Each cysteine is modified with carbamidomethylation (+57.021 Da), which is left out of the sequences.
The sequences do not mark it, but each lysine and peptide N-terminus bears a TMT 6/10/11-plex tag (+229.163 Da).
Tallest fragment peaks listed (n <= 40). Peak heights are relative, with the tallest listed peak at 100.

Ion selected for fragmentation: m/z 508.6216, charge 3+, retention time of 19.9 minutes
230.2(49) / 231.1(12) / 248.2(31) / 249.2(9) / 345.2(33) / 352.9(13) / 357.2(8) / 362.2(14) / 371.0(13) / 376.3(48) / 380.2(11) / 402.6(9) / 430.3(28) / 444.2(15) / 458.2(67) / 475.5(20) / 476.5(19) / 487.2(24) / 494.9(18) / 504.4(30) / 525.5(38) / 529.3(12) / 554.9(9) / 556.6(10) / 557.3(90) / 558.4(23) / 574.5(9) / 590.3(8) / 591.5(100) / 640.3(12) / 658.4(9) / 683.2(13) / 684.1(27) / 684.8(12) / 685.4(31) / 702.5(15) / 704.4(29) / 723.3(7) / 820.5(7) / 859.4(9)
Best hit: DIVM(ox)TQSQK (secure, 99%)
Calculated monoisotopic mass: 1522.8431 Da; Precursor error: -0.1 ppm; Bonds covered: 7 of 8; Measured neutral mass: 1522.843 Da; Residues whose order the peaks leave open: T5-Q6
Peak annotations:
591.5 y3
557.3 b3
458.2 b2
376.3 y1
345.2 b1
504.4 y2
704.4 b4
430.3 a2
558.4 b3 isotope
352.9 b4++
529.3 a3
590.3 y8++
820.5 y5

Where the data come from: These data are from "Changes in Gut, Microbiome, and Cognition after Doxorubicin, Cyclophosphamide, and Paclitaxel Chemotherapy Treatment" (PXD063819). Material from Mus musculus was analysed. Cleaved with trypsin. The instrument in this experiment was Orbitrap Eclipse. Fragment m/z values are accurate only to about 0.5.